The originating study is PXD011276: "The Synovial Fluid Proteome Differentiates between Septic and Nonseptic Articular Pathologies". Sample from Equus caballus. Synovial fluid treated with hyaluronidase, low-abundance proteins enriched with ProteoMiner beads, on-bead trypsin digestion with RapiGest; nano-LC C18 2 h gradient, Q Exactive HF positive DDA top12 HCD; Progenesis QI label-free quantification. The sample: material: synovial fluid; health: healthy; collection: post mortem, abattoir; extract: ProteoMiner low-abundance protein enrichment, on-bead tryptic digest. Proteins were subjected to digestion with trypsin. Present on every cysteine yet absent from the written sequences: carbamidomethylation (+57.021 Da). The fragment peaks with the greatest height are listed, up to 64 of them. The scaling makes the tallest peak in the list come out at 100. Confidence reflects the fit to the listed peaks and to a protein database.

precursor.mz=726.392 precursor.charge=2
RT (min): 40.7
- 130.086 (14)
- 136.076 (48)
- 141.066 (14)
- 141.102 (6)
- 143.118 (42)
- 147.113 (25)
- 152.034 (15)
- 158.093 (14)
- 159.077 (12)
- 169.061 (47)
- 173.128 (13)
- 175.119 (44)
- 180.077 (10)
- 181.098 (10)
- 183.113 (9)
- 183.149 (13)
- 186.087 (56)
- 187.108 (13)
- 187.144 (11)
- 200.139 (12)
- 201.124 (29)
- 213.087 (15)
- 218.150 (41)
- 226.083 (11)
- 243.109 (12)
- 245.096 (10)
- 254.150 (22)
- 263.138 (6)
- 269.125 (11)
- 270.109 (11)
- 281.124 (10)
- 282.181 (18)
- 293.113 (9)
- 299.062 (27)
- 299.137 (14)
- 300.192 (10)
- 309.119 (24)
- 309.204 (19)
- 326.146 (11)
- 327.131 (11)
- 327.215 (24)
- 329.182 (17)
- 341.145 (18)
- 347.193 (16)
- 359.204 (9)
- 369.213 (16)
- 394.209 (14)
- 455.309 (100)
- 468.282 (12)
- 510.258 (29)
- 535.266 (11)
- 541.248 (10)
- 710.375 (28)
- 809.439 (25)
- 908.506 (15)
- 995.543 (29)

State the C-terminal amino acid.
K = lysine.

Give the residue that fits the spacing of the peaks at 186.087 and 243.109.
The difference is 57.022, which corresponds to glycine (G), residue mass 57.021.

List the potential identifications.
1) GQGTLSVVTVYQ[Deamidated]AK, confident, 99%

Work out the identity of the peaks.
130.086 (y1-NH3); 136.076 (Imm-Y); 141.066 (internal-GT-H2O); 147.113 (y1); 158.093 (a2); 159.077 (internal-GT); 169.061 (b2-NH3); 186.087 (b2); 187.108 (internal-SV); 200.139 (y2-H2O); 201.124 (y2-NH3); 218.150 (y2); 226.083 (b3-NH3); 243.109 (b3); 263.138 (internal-VY); 282.181 (internal-LSV-H2O); 293.113 (internal-YQ[Deamidated]); 300.192 (internal-LSV); 326.146 (b4-H2O); 327.131 (b4-NH3); 329.182 (y3-H2O); 347.193 (y3); 510.258 (y4); 710.375 (y6); 809.439 (y7); 908.506 (y8); 995.543 (y9)

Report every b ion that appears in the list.
b2 and b3.

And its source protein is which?
Complement C3 (C3, F7BTW7), residues 1337 to 1350.

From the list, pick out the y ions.
y1, y2, y3, y4, y6, y7, y8 and y9.

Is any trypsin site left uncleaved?
No, none.